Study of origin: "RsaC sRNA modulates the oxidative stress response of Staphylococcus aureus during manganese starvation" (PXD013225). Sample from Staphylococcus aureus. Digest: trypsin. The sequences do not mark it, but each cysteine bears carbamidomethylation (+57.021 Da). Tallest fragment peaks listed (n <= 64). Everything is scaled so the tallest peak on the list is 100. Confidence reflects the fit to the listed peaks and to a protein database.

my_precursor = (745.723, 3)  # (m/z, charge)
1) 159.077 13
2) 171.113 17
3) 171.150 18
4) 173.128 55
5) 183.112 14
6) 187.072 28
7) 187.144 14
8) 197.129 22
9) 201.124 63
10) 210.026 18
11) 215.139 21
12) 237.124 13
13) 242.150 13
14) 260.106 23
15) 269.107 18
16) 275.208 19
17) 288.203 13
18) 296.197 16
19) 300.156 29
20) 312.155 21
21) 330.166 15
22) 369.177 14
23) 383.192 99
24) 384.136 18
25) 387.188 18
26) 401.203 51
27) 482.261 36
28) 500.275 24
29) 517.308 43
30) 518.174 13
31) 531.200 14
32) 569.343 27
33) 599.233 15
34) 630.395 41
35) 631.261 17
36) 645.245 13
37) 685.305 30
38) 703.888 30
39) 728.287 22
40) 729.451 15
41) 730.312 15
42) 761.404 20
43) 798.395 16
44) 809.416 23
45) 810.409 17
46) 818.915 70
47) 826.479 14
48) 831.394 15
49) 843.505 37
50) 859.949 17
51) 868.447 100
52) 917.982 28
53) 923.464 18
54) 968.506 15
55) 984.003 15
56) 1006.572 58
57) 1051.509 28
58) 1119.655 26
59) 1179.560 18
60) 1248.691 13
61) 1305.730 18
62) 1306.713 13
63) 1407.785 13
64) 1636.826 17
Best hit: ADITVVN(+0.98)DTGELYNVINQKK
Probability correct: 99%
Could also be: none in contention
Modified residues: deamidation on N7
Formula: C97H159N25O35
Cleavages seen: 15 of 19
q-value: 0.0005
From protein: UPF0355 protein SAV0387 (SAV0387, Q99WJ2)
Position in protein: 2-21
Species: Staphylococcus aureus
Measured neutral mass: 2234.147 Da
Residues whose order the peaks leave open: A1-D2, N14-V15, N17-Q18
Labelled peaks: a2 (159.08), internal-TV-CO (173.13), internal-TV-H2O (183.11), b2 (187.07), internal-IT-CO (187.14), internal-IT-H2O (197.13), internal-TV (201.12), internal-IT (215.14), y2 (275.21), b3 (300.16), internal-DIT-H2O (312.16), internal-DIT (330.17), b4-H2O (383.19), b4 (401.20), b5-H2O (482.26), b5 (500.28), y4 (517.31), y5 (630.40), y12++ (703.89), y13++ (761.40), y14-NH3++ (810.41), y14++ (818.92), y7-NH3 (826.48), y7 (843.51), y15++ (868.45), y16++ (917.98), y17++ (968.51), y8 (1006.57), y9 (1119.66), y10 (1248.69), y11 (1305.73), y14 (1636.83)